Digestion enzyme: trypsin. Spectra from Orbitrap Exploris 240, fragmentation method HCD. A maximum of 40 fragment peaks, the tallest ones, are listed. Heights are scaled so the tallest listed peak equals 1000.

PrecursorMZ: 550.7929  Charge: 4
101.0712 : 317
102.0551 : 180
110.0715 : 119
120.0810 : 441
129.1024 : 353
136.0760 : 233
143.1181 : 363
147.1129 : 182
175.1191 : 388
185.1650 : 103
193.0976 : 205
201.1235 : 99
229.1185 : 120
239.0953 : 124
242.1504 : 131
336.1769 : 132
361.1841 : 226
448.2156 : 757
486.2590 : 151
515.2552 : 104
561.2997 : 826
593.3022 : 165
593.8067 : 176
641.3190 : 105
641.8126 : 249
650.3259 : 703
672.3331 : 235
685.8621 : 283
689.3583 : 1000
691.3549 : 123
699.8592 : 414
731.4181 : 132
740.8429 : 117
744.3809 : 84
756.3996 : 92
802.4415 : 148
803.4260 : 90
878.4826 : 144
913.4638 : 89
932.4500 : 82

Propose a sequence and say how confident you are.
{"EEVKVEVEDKNVLQISGER": "99%"}

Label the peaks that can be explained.
175.12 is y1 +R | 361.18 is y3 +GE | 448.22 is y4 +S | 561.30 is y5 +I | 689.36 is y6 +Q | 802.44 is y7 +L | 486.26 is b4 | 593.30 is b10++ | 650.33 is b11++ +N | 699.86 is b12++ +V | 756.40 is b13++ +L | 672.33 is y6-NH3 | 336.18 is y6-H2O++ | 641.32 is b11-H2O++ | 641.81 is b11-NH3++ | 102.06 is a1 | 201.12 is internal-IS | 229.12 is internal-EV | 242.15 is internal-LQ | 101.07 is imm(Q) | 593.81 is b10++ M+1

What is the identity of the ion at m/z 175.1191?
Identity of m/z 175.1191: y1 - the last residue (R), charge 1+.